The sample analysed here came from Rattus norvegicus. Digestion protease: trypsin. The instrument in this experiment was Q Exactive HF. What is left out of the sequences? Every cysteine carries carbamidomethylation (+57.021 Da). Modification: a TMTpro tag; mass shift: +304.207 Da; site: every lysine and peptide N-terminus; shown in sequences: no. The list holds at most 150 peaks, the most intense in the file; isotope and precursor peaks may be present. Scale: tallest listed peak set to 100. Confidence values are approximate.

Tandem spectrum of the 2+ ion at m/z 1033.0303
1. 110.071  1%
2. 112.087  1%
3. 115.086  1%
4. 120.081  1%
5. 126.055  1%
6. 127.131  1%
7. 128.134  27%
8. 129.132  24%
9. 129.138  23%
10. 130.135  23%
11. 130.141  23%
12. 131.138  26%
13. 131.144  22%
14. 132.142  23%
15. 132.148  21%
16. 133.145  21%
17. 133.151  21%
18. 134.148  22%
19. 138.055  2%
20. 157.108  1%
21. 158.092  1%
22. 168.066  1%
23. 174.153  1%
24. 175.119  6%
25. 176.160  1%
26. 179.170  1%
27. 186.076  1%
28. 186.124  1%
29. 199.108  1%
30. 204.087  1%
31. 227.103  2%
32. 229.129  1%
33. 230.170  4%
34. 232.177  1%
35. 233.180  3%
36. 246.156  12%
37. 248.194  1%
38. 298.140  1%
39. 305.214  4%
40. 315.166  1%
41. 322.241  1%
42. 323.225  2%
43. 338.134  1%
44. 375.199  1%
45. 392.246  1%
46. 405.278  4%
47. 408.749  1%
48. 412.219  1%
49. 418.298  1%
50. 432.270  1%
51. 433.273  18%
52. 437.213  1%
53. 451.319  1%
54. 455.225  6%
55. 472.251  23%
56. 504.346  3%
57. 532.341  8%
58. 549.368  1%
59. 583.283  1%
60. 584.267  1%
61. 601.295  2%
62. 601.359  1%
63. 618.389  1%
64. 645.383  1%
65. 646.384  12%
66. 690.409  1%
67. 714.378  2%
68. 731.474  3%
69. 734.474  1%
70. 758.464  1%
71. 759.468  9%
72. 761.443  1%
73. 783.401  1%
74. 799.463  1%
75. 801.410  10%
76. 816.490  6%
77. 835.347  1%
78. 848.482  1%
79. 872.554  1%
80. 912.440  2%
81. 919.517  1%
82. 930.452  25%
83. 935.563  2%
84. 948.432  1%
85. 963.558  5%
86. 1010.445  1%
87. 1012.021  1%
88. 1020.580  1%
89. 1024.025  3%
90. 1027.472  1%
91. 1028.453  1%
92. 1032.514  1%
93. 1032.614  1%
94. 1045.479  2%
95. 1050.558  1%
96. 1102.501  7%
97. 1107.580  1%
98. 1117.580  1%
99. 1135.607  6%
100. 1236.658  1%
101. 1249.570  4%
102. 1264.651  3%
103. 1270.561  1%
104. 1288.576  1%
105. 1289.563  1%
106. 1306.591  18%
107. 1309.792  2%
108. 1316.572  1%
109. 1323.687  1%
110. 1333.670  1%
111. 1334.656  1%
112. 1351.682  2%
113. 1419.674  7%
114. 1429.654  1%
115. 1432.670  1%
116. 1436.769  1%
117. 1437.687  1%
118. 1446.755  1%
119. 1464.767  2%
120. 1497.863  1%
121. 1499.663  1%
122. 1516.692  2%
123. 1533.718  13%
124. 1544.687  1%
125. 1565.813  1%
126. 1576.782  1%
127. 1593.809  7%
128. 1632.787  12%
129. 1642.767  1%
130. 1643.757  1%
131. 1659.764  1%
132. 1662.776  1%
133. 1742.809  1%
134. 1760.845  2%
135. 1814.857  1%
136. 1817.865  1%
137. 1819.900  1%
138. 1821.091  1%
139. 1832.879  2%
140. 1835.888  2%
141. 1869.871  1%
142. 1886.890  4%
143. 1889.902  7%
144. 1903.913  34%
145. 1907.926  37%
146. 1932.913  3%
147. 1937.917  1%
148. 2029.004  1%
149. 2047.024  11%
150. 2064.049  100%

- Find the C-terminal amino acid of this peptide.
  Arginine, R.

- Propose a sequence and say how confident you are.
  #1 QVNLGFGDESLEPEAR: almost certain, 99%

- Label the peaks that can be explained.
  112.087 (imm(R-NH3)), 120.081 (imm(F)), 127.131 (reporter), 128.134 (reporter), 129.132 (reporter), 129.138 (reporter), 130.135 (reporter), 130.141 (reporter), 131.138 (reporter), 131.144 (reporter), 132.142 (reporter), 132.148 (reporter), 133.145 (reporter), 133.151 (reporter), 134.148 (reporter), 157.108 (y(1)-H2O+), 158.092 (y(1)-NH3+), 175.119 (y(1)+), 199.108 (EP-CO internal), 227.103 (EP internal), 229.129 (y(2)-NH3+), 246.156 (y(2)+), 298.140 (PEA internal), 305.214 (intact tag), 375.199 (y(3)+), 405.278 (a(1)+), 433.273 (b(1)+), 455.225 (y(4)-NH3+), 472.251 (y(4)+), 504.346 (a(2)+), 532.341 (b(2)+), 583.283 (y(5)-H2O+), 584.267 (y(5)-NH3+), 601.295 (y(5)+), 618.389 (a(3)+), 646.384 (b(3)+), 714.378 (y(6)+), 731.474 (a(4)+), 759.468 (b(4)+), 783.401 (y(7)-H2O+), 799.463 (b(5)-NH3+), 801.410 (y(7)+), 816.490 (b(5)+), 912.440 (y(8)-H2O+), 930.452 (y(8)+), 935.563 (a(6)+), 963.558 (b(6)+), 1020.580 (b(7)+), 1024.025 (precursor-H2O++), 1027.472 (y(9)-H2O+), 1028.453 (y(9)-NH3+), 1045.479 (y(9)+), 1102.501 (y(10)+), 1135.607 (b(8)+), 1236.658 (a(9)+), 1249.570 (y(11)+), 1264.651 (b(9)+), 1288.576 (y(12)-H2O+), 1289.563 (y(12)-NH3+), 1306.591 (y(12)+), 1323.687 (a(10)+), 1333.670 (b(10)-H2O+), 1334.656 (b(10)-NH3+), 1351.682 (b(10)+), 1419.674 (y(13)+), 1436.769 (a(11)+), 1446.755 (b(11)-H2O+), 1464.767 (b(11)+), 1516.692 (y(14)-NH3+), 1533.718 (y(14)+), 1565.813 (a(12)+), 1576.782 (b(12)-NH3+), 1593.809 (b(12)+), 1632.787 (y(15)+), 1819.900 (b(14)+)

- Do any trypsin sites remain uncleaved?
  Zero missed sites.

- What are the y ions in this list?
  y1, y2, y3, y4, y5, y6, y7, y8, y9, y10, y11, y12, y13, y14 and y15.

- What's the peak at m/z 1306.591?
  It is y(12)+ at m/z 1306.591: the last 12 residues (GFGDESLEPEAR), charge 1+.